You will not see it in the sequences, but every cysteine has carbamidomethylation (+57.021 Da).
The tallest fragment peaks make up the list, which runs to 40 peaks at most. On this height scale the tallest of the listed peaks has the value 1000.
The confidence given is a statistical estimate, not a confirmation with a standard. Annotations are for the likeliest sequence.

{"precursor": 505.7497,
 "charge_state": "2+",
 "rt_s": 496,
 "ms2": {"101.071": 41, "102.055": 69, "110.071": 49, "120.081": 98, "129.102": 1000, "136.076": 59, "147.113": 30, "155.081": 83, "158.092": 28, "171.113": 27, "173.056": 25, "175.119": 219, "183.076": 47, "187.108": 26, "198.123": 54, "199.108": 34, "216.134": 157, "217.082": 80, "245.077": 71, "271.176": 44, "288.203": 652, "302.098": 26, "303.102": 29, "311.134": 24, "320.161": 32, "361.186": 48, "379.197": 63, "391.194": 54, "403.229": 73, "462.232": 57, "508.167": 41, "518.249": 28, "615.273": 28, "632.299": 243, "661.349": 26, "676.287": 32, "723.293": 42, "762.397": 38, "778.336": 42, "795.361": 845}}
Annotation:
m/z 136.076: imm Y
m/z 158.092: y1-NH3
m/z 175.119: y1
m/z 198.123: b2-H2O
m/z 199.108: b2-NH3
m/z 216.134: b2
m/z 271.176: y2-NH3
m/z 288.203: y2
m/z 361.186: b3-H2O
m/z 379.197: b3
m/z 403.229: y3
m/z 462.232: y7^2
m/z 508.167: int YNDD
m/z 615.273: y5-NH3
m/z 632.299: y5
m/z 723.293: b6
m/z 778.336: y6-NH3
m/z 795.361: y6
ID: SKYNDDIR (0.99)
Modified residues: none; Elemental formula: C42H67N13O16; Calculated monoisotopic mass: 1009.4829 Da; Precursor error: +2.0 ppm; Backbone bonds with an ion: 6 of 7; Protein: Mitochondrial fission 1 protein (FIS1, Q9Y3D6); Residues: 45-52; Residues whose order the peaks leave open: N4-D5

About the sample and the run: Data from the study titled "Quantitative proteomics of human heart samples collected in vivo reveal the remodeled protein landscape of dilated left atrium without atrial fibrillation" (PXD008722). Sample species: Homo sapiens. The sample: material: right atrium biopsy; clinical group: mitral valve regurgitation; fraction: 5. Digestion: trypsin. Fragment spectra were generated by HCD and measured on Q Exactive.